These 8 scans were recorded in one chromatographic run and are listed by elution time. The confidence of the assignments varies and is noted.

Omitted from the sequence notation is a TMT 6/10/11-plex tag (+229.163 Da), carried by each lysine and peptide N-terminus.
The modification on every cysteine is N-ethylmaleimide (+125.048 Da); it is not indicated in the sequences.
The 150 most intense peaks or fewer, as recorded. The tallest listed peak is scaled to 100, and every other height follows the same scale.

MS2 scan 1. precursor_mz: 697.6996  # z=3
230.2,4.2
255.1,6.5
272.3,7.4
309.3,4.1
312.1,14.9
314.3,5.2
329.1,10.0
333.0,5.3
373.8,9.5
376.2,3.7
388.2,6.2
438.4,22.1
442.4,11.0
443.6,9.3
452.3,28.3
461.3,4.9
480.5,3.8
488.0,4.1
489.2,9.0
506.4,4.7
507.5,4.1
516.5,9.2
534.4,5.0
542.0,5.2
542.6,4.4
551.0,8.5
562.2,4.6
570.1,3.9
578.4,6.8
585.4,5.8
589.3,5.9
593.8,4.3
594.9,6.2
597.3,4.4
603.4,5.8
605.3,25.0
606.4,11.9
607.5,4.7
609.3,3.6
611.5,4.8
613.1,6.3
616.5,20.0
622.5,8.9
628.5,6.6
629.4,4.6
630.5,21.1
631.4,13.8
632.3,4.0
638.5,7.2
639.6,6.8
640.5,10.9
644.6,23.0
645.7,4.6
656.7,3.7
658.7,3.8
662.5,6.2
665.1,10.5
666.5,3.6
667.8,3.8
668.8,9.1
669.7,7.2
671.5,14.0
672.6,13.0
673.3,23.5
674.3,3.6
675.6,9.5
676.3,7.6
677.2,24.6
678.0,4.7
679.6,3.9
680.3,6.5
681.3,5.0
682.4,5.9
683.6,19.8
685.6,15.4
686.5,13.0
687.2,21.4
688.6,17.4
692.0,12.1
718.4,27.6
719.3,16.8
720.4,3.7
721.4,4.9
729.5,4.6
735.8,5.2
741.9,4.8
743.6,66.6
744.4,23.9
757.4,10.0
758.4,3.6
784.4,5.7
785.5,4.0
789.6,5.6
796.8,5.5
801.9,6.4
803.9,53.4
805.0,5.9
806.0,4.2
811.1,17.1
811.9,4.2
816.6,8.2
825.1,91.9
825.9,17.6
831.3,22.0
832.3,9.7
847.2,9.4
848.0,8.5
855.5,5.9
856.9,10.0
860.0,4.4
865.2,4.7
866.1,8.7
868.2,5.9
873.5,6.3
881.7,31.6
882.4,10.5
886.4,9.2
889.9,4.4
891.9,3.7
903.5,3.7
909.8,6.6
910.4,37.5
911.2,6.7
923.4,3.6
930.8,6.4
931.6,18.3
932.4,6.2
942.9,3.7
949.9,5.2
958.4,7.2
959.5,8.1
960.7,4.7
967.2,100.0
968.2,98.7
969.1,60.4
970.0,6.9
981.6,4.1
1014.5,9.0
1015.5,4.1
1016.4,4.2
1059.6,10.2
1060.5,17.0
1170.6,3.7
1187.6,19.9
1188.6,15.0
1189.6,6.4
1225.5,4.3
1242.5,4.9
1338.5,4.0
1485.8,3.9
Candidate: MQREEQCILYLGPR isolated at M+1
Reliability: 0.99
Mods: only the fixed ones
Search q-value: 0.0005
Organism: Mus musculus
Fragment assignments: y2 272.3 | y3-NH3 312.1 | y3 329.1 | y4 442.4 | b5++ 452.3 | a2 461.3 | b2 489.2 | b6++ 516.5 | y5 605.3 | y5 M+1 606.4 | b7++ 630.5 | b8++ 687.2 | y6 718.4 | y6 M+1 719.3 | b9++ 743.6 | b4-NH3 757.4 | b4-NH3 M+1 758.4 | b10++ 825.1 | b11++ 881.7 | b5-NH3 886.4 | b5 903.5 | b12++ 910.4 | b6-NH3 1014.5 | b6-NH3 M+1 1015.5 | y8 1059.6 | y9 1187.6 | y9 M+1 1188.6 | b9 1485.8

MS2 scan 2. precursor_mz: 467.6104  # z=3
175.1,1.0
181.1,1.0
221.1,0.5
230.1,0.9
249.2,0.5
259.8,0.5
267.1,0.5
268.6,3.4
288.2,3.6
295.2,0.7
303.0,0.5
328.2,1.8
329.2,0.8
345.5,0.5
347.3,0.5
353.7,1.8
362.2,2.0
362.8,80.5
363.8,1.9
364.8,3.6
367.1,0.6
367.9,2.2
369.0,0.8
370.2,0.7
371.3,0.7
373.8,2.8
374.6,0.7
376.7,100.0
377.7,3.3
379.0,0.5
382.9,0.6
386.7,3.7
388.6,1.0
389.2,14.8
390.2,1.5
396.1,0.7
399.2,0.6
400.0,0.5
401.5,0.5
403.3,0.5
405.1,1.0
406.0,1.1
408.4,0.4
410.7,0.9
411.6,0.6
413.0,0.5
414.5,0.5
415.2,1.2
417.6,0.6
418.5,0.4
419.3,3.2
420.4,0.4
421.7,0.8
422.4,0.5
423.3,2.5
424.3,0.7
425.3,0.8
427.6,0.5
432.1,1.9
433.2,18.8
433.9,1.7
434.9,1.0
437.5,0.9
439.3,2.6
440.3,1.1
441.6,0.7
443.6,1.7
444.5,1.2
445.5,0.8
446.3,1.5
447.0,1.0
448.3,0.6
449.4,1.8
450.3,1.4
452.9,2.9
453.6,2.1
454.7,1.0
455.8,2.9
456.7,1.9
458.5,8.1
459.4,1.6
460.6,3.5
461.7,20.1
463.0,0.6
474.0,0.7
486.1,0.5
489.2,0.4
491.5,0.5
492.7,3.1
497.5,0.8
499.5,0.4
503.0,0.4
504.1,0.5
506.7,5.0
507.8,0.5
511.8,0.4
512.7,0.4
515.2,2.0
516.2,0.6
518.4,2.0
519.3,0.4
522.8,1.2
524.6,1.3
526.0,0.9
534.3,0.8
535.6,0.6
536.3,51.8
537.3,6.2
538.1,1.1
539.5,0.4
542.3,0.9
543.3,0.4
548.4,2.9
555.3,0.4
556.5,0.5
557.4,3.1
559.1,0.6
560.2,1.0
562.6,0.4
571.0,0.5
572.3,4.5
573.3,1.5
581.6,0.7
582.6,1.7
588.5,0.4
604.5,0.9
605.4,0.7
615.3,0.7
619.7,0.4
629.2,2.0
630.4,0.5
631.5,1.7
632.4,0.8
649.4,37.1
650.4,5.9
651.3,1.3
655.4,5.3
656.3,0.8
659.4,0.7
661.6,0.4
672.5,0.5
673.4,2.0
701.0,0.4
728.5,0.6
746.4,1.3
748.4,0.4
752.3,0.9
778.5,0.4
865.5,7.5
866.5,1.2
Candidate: VEGGT[Dehydrated]PLFTLR
Reliability: 0.90
Mods: dehydration on T5
Precursor error: +4.8 ppm
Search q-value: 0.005
Organism: Mus musculus
Fragment assignments: y2 288.2 | y6-H2O++ 364.8 | y6++ 373.8 | b6++ 376.7 | y3 389.2 | y3 M+1 390.2 | b7++ 433.2 | b2 458.5 | b2 M+1 459.4 | parent-H2O+++ 461.7 | b8++ 506.7 | b3 515.2 | b3 M+1 516.2 | y4 536.3 | y4 M+1 537.3 | b9-H2O++ 548.4 | b9++ 557.4 | b4 572.3 | b4 M+1 573.3 | y5 649.4 | y5 M+1 650.4 | b5 655.4 | b5 M+1 656.3 | b7 865.5 | b7 M+1 866.5

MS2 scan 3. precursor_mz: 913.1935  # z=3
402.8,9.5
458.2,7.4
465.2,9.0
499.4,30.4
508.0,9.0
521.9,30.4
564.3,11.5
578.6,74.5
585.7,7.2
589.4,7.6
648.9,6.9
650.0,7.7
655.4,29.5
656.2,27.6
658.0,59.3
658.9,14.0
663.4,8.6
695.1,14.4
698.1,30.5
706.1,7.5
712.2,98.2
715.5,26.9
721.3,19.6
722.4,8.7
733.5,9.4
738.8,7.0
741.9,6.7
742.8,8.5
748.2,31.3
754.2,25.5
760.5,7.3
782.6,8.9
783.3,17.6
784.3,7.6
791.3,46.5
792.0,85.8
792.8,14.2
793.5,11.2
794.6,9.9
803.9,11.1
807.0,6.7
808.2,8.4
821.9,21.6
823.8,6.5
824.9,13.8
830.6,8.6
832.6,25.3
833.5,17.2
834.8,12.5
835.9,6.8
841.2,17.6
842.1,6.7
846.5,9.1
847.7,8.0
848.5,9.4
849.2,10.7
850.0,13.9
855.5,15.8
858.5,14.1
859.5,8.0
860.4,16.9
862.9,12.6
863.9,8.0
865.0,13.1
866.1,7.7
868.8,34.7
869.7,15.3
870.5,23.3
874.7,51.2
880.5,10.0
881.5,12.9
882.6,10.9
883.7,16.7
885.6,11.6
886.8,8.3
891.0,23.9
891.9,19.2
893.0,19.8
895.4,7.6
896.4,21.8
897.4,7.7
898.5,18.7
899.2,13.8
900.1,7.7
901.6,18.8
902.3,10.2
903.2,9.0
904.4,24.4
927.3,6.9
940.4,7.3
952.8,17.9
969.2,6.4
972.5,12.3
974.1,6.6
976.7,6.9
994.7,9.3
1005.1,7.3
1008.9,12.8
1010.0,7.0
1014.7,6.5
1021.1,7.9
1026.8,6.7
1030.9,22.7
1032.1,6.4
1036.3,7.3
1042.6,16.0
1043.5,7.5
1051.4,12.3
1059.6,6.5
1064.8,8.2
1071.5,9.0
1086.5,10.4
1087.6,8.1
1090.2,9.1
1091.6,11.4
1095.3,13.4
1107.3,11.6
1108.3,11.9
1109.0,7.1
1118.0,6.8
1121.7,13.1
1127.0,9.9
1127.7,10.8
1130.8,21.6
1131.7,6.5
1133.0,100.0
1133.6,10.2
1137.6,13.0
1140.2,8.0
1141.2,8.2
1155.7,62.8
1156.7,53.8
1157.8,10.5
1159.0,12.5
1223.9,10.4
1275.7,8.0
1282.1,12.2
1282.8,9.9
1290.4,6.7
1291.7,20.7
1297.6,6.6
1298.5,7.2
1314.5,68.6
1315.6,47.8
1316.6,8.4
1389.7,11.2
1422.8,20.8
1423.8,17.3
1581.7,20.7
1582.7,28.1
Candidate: HRIPVPILPGLPMNNHGNYIVR isolated at M+1
Reliability: 0.98
Mods: only the fixed ones
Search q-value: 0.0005
Organism: Mus musculus
Fragment assignments: b6++ 465.2 | b7++ 521.9 | b8++ 578.6 | b10++ 655.4 | y11++ 658.0 | b11++ 712.2 | y6 721.3 | y6 M+1 722.4 | b4 733.5 | y13++ 742.8 | b12++ 760.5 | y14++ 791.3 | b5 832.6 | b5 M+1 833.5 | y7 858.5 | y7 M+1 859.5 | y16++ 904.4 | y8 972.5 | b7 1042.6 | b7 M+1 1043.5 | y19++ 1051.4 | y9 1086.5 | y9 M+1 1087.6 | b8 1155.7 | b8 M+1 1156.7 | y11-NH3 1297.6 | y11 1314.5 | y11 M+1 1315.6 | b11 1422.8 | b11 M+1 1423.8 | y14 1581.7

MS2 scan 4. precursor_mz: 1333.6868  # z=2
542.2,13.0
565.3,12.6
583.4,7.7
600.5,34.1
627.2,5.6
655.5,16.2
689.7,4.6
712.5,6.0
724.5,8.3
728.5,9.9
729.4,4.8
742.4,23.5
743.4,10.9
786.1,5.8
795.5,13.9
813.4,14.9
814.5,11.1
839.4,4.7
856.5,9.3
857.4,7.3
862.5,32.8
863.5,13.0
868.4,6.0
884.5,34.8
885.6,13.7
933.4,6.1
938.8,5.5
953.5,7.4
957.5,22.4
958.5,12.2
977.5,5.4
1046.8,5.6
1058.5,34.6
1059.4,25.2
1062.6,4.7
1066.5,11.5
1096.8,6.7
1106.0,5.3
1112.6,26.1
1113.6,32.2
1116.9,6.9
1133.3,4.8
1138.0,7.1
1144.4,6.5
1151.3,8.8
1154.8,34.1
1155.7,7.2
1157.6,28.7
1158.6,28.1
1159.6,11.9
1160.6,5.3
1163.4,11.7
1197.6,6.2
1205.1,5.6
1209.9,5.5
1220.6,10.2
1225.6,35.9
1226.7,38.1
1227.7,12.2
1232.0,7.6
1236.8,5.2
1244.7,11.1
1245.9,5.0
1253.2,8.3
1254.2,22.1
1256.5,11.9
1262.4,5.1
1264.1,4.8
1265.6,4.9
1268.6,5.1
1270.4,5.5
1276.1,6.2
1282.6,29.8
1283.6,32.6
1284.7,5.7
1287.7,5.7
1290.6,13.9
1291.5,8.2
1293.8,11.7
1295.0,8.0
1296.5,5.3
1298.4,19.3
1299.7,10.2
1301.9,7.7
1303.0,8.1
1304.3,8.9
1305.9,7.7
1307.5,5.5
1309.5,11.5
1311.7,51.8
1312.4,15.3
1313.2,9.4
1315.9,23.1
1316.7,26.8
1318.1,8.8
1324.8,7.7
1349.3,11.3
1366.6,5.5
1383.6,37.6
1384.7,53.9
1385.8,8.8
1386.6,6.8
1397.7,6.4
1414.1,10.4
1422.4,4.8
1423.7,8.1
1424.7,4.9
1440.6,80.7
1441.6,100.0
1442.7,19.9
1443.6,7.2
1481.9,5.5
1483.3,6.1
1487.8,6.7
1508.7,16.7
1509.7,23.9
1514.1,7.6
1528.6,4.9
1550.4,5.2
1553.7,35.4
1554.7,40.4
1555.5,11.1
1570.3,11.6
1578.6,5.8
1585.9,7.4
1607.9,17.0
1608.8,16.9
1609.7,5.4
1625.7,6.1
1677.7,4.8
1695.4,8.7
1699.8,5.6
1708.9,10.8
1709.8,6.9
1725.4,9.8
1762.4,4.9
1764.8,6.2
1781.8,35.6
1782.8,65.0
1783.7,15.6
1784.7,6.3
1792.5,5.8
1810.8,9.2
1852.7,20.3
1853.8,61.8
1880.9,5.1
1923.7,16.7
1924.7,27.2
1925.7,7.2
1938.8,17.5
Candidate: QPSLSAACLGPEVTTQYGGLYR isolated at M+1
Reliability: 0.98
Mods: only the fixed ones
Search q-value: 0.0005
Organism: Mus musculus
Fragment assignments: b3 542.2 | y5 565.3 | b5-H2O 724.5 | y6 728.5 | y6 M+1 729.4 | b5 742.4 | b5 M+1 743.4 | b6-H2O 795.5 | b6 813.4 | y7-NH3 839.4 | y7 or a7 856.5 | b7 884.5 | b7 M+1 885.6 | y8 957.5 | y8 M+1 958.5 | y9 1058.5 | y9 M+1 1059.4 | y19++ 1062.6 | y20++ 1106.0 | b8 1112.6 | y21++ 1154.8 | y10 1157.6 | a9 1197.6 | b9 1225.6 | b10-NH3 1265.6 | y11-H2O 1268.6 | b10 1282.6 | y12-NH3 1366.6 | y12 1383.6 | y13 1440.6 | b12 1508.7 | y14 1553.7 | y14 M+1 1554.7 | b13 1607.9 | b13 M+1 1608.8 | b14 1708.9 | b14 M+1 1709.8 | y15-NH3 1764.8 | y15 1781.8

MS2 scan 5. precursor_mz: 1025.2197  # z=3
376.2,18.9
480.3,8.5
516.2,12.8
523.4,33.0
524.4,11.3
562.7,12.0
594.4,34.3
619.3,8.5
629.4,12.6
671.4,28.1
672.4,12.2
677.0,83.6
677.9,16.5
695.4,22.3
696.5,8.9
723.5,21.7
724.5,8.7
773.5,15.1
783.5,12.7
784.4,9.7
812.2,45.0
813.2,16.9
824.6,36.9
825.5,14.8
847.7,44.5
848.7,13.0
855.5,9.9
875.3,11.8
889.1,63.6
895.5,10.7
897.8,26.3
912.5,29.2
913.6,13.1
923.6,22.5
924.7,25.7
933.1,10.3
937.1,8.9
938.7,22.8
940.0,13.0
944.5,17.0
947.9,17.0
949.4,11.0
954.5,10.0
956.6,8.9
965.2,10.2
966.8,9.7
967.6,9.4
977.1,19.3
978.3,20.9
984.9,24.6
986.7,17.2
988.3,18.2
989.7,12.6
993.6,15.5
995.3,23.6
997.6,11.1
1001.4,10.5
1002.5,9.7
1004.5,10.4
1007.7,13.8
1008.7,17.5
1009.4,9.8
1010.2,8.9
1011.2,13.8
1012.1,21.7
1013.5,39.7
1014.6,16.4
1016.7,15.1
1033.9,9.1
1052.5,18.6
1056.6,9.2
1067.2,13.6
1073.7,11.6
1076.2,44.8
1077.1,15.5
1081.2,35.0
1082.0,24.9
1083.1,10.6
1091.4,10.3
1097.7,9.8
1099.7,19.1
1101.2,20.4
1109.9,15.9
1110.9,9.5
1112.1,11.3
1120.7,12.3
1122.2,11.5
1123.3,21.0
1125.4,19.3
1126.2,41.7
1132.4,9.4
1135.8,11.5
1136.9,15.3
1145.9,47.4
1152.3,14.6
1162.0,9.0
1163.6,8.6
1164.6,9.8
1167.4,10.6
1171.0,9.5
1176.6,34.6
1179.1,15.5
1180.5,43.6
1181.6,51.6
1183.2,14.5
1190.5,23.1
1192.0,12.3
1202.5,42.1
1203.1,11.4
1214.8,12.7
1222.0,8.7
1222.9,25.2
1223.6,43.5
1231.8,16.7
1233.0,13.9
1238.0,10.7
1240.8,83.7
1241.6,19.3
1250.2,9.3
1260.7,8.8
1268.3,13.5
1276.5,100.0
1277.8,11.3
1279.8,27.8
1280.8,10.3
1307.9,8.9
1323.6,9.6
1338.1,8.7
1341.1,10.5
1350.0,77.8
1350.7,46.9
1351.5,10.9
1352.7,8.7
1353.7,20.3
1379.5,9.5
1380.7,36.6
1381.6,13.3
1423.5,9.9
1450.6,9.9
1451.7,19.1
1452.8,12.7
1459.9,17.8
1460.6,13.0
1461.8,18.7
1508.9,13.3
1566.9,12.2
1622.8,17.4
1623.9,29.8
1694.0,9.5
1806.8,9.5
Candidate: LHGGTPANFLDVGGGATVQQ[Deamidated]VTEAFK
Reliability: 0.75
Competing matches: LHGGTPANFLDVGGGATVQ[Deamidated]QVTEAFK - 0.25
The site of the modification is ambiguous.
Organism: Mus musculus
Fragment assignments (best match): y1 376.2 | b2 480.3 | y2 523.4 | y2 M+1 524.4 | y3 or b4 594.4 | b11++ 677.0 | b5 695.4 | b5 M+1 696.5 | y4 723.5 | y4 M+1 724.5 | y13++ or b14++ 783.5 | y14++ or b15++ 812.2 | y5 824.6 | y5 M+1 825.5 | b16++ 847.7 | b17-H2O++ 889.1 | y6 923.6 | b18++ 947.9 | y7 1052.5 | b20++ 1076.2 | y8 1180.5 | y21++ 1190.5 | y22++ or b23++ 1240.8 | b24++ 1276.5 | y9 1279.8 | y9 M+1 1280.8 | b25++ 1350.0 | y10 1380.7 | y10 M+1 1381.6 | y11 or b12 1451.7 | y12 or b13 1508.9 | y14 or b15 1622.8 | b16 1694.0

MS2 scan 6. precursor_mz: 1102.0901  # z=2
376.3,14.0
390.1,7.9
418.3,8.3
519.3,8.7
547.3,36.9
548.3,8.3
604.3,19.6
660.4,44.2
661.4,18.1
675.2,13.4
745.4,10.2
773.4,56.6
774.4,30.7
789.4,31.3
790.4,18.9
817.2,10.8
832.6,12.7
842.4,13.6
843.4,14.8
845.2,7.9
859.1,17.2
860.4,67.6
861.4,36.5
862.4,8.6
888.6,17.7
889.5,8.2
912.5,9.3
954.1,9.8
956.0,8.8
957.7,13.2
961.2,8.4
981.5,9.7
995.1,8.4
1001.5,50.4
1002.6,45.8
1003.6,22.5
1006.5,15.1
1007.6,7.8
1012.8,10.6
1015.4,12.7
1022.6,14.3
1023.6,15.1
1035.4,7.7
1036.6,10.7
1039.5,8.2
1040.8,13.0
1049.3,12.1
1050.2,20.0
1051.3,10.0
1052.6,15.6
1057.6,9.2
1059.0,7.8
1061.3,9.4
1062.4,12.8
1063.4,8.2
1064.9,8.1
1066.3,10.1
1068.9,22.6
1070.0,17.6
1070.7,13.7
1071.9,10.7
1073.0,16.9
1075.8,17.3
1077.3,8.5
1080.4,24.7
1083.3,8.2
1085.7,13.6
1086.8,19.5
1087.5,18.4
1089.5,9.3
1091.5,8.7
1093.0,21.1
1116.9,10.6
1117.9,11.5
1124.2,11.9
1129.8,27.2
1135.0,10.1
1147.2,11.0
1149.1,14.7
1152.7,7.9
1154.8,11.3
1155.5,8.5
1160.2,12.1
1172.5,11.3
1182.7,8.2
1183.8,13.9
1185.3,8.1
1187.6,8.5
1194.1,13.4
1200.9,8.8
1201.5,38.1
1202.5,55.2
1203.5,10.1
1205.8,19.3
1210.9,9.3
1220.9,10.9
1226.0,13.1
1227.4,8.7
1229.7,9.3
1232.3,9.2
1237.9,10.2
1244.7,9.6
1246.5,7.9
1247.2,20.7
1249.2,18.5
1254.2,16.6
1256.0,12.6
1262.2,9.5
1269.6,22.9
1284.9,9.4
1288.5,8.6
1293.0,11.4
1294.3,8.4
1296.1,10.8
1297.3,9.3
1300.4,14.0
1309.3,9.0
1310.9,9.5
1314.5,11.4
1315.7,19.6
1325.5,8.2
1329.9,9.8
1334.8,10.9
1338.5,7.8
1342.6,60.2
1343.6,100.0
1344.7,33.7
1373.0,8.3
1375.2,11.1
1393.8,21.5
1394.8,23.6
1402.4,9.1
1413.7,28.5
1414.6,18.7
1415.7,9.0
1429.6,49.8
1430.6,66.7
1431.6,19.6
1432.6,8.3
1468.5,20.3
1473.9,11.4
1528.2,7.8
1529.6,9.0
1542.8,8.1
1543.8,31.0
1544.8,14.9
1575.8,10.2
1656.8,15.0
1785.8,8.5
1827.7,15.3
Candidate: GMELLSPEDLVNACK isolated at M+1
Reliability: 0.98
Mods: only the fixed ones
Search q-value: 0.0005
Organism: Mus musculus
Fragment assignments: y1 376.3 | a2 390.1 | b2 418.3 | a3 519.3 | b3 547.3 | b3 M+1 548.3 | y2 604.3 | b4 660.4 | b4 M+1 661.4 | y3 675.2 | a5 745.4 | b5 773.4 | b5 M+1 774.4 | y4 789.4 | y4 M+1 790.4 | b6-H2O 842.4 | b6 860.4 | b6 M+1 861.4 | y5 888.6 | y5 M+1 889.5 | y6 1001.5 | b9 1201.5 | y9 1342.6 | b11 1413.7 | b11 M+1 1414.6 | y10 1429.6 | y11 1542.8

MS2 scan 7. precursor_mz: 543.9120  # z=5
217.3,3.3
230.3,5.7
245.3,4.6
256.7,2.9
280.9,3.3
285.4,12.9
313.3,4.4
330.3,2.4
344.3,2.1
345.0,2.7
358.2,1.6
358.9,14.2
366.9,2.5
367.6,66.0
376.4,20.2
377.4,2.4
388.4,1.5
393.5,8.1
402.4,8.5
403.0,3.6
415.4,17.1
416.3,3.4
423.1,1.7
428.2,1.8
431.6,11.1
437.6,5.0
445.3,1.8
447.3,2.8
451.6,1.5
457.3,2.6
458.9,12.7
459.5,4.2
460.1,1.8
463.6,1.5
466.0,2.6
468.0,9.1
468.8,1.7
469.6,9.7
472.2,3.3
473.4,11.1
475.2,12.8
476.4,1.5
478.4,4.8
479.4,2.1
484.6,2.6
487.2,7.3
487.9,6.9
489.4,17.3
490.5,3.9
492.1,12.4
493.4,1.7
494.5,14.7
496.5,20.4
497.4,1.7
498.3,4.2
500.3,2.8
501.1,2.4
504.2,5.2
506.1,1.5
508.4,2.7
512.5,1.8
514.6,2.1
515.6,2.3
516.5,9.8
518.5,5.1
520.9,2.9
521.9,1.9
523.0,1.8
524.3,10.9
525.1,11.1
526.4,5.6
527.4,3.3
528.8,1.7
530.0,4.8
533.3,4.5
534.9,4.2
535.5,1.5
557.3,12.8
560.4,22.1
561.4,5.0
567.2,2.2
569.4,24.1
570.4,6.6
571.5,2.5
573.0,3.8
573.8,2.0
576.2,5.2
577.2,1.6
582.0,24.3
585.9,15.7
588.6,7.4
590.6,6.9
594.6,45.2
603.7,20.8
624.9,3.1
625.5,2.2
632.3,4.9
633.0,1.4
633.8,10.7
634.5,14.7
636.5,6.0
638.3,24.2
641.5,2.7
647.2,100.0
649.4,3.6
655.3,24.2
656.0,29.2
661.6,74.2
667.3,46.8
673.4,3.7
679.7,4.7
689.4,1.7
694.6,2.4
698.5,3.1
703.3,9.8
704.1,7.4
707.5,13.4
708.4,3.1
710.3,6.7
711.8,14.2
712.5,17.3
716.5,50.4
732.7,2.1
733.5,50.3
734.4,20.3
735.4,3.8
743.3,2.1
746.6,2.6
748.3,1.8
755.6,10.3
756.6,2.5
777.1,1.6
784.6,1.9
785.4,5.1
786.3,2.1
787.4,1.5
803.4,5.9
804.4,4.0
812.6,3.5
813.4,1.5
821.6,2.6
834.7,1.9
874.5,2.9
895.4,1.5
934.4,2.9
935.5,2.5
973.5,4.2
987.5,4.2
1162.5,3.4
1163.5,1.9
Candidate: ANPGFSMLDFLSDKPFIK isolated at M+1
Reliability: 0.99
Mods: only the fixed ones
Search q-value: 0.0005
Organism: Mus musculus
Fragment assignments: b4++ 285.4 | y4++ 367.6 | y1 376.4 | y1 M+1 377.4 | b2 415.4 | b2 M+1 416.3 | b7++ 468.0 | y2 489.4 | y2 M+1 490.5 | b4 569.4 | b4 M+1 570.4 | b9++ 582.0 | y11+++ 594.6 | y6++ 603.7 | y3 636.5 | y7++ 647.2 | b10++ 655.3 | y13+++ 667.3 | b5-H2O 698.5 | b11++ 711.8 | b5 716.5 | y4 733.5 | y4 M+1 734.4 | b12++ 755.6 | b6-H2O 785.4 | b6-H2O M+1 786.3 | b6 803.4 | b7 934.4

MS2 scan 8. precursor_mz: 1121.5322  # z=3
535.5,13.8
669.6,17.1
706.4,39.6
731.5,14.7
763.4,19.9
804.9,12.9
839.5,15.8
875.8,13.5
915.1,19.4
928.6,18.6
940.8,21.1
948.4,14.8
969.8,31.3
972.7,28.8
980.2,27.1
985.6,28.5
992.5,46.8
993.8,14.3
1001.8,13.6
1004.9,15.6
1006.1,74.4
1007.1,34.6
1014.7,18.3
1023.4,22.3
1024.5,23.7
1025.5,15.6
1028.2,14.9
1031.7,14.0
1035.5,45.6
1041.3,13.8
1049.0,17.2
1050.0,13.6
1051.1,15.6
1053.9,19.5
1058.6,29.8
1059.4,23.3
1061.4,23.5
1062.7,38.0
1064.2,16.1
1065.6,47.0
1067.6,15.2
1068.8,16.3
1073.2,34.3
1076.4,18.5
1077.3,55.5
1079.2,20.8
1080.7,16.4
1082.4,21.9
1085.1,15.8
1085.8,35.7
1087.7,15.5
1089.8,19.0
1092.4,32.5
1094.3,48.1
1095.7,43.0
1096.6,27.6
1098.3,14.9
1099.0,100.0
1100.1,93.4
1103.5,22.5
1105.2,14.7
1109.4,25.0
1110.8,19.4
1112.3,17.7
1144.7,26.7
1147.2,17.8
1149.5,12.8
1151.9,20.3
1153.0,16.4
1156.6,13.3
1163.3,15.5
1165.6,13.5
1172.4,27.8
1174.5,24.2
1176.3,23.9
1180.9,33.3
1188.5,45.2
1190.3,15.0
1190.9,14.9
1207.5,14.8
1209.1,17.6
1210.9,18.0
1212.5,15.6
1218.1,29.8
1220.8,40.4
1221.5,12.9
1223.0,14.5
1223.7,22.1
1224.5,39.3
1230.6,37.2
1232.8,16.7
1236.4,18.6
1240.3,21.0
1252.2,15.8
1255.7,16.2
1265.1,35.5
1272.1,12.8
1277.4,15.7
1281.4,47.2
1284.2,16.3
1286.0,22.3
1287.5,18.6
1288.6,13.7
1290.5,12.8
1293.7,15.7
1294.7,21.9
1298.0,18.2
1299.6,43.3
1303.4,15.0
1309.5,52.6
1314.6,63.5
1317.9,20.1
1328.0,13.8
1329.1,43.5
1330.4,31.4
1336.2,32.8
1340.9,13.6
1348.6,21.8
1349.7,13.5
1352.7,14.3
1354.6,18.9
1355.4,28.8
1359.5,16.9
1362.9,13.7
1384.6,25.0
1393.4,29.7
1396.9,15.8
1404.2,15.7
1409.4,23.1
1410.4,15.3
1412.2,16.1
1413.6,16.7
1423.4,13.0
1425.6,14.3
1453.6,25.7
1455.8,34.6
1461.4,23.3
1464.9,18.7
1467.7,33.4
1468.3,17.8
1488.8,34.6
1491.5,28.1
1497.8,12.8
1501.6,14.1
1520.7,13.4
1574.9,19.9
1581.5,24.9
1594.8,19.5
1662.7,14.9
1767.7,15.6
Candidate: FTLDCTHPVED[Dehydrated]GIMDAANFEQFLQER
Reliability: 0.20
Competing matches: FTLDCTHPVE[Dehydrated]DGIMDAANFEQFLQER - 0.10; FTLDCTHPVEDGIMD[Dehydrated]AANFEQFLQER - 0.05; none of these - 0.65
The site of the modification is ambiguous.
Fragment assignments (best match): b4 706.4 | b14++ 948.4 | b15++ 1006.1 | b6 1035.5 | b17++ 1077.3 | b7 1172.4 | b19++ 1207.5 | b20++ 1272.1 | y10 1281.4 | y22++ 1329.1 | b21++ 1336.2 | y11 1352.7 | y12 1467.7 | b10 1497.8 | b25++ or b11 1594.8

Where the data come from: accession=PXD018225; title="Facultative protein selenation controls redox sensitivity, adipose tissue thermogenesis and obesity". Sample species: Mus musculus. The study developed a mass spectrometric method to detect selenium incorporated into proteins in place of sulfur, focusing on thermogenic adipose tissue in mice. It examined facultative selenocysteine incorporation at cysteine sites such as UCP1 C253 and the effect of dietary selenium supplementation. Digested with trypsin. The instrument was LTQ Orbitrap Velos, and the fragmentation method was CID. Fragment m/z values are accurate only to about 0.5.